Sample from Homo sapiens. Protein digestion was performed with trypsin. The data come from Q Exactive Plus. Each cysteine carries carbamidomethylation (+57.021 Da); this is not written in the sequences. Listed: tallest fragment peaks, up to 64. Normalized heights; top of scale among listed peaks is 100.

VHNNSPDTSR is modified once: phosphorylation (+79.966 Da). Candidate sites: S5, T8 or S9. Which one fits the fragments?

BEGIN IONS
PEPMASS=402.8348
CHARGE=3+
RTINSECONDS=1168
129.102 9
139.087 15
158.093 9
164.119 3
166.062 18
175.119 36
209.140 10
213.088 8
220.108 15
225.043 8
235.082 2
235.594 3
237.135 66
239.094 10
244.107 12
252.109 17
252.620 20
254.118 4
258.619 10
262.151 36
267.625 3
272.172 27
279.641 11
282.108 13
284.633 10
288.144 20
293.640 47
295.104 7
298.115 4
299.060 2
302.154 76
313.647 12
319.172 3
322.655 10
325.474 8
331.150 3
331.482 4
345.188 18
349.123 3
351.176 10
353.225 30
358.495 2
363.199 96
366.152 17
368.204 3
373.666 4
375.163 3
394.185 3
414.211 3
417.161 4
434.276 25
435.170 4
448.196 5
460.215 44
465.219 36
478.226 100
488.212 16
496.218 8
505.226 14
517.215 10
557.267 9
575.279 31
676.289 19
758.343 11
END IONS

The observation of y(3) at 363.199, y(4) at 478.226 and y(5) at 575.279 is consistent with S5 and inconsistent with T8. ion(s): y(2) at 262.151, y(3) at 363.199 and y(4) at 478.226 | fits: S5 | does not fit: S9. Answer: S5 (VHNNS[+79.9663]PDTSR).

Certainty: secure, 99%
Peak labels: 175.12 is y(1), 262.15 is y(2), 363.20 is y(3), 478.23 is y(4), 575.28 is y(5), 288.14 is y(5)^2+, 237.14 is b(2), 351.18 is b(3), 465.22 is b(4), 158.09 is y(1)-NH3, 345.19 is y(3)-H2O, 460.22 is y(4)-H2O, 557.27 is y(5)-H2O, 322.66 is y(6)-H3PO4^2+, 758.34 is y(7)-H3PO4, 505.23 is y(9)-H3PO4^2+, 448.20 is b(4)-NH3, 267.63 is b(5)-H3PO4^2+, 373.67 is b(7)-H3PO4^2+, 209.14 is a(2), 213.09 is internal-PD, 252.11 is internal-HN, 366.15 is internal-HNN